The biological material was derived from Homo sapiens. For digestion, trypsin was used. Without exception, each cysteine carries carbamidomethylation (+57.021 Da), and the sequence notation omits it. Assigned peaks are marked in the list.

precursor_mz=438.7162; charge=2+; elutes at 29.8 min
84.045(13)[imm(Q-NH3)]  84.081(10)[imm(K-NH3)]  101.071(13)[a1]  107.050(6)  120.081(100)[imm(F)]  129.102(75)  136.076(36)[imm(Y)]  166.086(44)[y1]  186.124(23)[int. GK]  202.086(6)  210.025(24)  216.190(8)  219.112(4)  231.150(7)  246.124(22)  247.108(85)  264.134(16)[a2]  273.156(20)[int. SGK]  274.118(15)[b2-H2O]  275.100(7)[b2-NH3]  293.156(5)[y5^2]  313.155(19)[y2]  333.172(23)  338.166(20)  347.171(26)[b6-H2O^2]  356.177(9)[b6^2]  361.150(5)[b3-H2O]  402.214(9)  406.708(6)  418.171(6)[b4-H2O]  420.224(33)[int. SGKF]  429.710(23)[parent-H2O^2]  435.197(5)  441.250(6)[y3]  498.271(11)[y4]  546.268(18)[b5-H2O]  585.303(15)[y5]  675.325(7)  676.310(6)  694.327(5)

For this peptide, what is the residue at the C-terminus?
That is phenylalanine (F).

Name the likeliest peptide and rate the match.
QYSGKFF - 99%

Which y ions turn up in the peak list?
y1, y2, y3, y4 and y5.

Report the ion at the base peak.
You are looking at imm(F) at m/z 120.081, which corresponds to the immonium ion of phenylalanine.

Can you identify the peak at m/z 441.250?
Assignment for m/z 441.250: y3, i.e. the last 3 residues (KFF), charge 1+.

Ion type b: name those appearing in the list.
b6.